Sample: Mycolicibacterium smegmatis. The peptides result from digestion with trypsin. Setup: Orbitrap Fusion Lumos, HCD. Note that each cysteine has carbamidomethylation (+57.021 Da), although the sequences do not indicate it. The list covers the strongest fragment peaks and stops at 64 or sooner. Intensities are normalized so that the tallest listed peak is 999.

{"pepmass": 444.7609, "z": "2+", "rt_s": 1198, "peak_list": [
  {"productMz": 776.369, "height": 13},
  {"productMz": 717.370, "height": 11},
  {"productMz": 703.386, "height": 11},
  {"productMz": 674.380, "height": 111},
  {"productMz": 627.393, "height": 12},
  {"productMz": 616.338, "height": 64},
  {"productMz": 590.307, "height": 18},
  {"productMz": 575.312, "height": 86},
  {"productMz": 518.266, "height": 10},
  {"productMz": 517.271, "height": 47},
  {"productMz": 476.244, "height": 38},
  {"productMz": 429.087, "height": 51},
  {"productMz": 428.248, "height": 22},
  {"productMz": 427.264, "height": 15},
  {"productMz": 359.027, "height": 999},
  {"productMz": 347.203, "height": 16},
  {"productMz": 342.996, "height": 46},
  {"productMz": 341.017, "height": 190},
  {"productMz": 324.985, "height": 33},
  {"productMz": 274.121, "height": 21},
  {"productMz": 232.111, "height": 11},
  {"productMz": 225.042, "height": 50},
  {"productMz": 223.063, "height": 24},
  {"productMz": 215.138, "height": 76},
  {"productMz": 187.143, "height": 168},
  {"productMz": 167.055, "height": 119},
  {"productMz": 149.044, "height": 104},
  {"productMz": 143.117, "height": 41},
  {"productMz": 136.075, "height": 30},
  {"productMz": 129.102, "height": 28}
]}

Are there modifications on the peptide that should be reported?
Negative.

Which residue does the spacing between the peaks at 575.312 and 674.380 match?
Observed difference: 99.068. Matching residue: valine (V). Residue mass: 99.068.

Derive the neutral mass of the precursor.
The expression (m/z − 1.00728) × 2 evaluates to 887.507 Da.

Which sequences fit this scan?
TLVVETAR 0.99

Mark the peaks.
187.143: a2, 215.138: b2, 347.203: y3, 476.244: y4, 575.312: y5, 674.380: y6

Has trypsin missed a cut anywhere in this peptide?
None.

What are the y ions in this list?
y3, y4, y5 and y6.

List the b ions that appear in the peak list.
b2.

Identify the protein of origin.
Long-chain acyl-CoA synthase (MSMEI_3678, I7G3K0), residues 422 to 429 (not unique: other genes encoding it, 1).